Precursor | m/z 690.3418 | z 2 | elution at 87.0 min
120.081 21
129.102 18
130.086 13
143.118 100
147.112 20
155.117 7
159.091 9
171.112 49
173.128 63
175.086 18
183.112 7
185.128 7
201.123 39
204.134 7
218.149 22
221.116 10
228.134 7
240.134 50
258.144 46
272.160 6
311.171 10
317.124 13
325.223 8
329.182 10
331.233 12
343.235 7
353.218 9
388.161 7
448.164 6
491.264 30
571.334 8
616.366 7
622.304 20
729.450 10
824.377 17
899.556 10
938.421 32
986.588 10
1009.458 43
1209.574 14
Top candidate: GISLANWM(ox)C(cam)LAK - 65%; GISLANW(ox)MC(cam)LAK - 30%
The fragments leave the site open.
Taxon: Homo sapiens
Peak annotations for the first candidate:
147.112 y1 +K
218.149 y2 +A
331.233 y3 +L
491.264 y4 +C(cam)
824.377 y6 +WM(ox)
938.421 y7 +N
1009.458 y8 +A
1209.574 y10 +SL
171.112 b2 +GI
258.144 b3 +S
129.102 y1-H2O
130.086 y1-NH3
201.123 y2-NH3
240.134 b3-H2O
353.218 b4-H2O
143.118 a2
185.128 int(LA)
272.160 int(SLA)
448.164 int(NWM(ox))
159.091 immonium W

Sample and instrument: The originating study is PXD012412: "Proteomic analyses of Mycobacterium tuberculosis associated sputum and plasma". Species in the dataset: Mycobacterium tuberculosis and Homo sapiens. Experimental condition: extract: FASP tryptic digest. Protein digestion was performed with trypsin. The mass spectrometer used was Q Exactive, with HCD as the fragmentation method.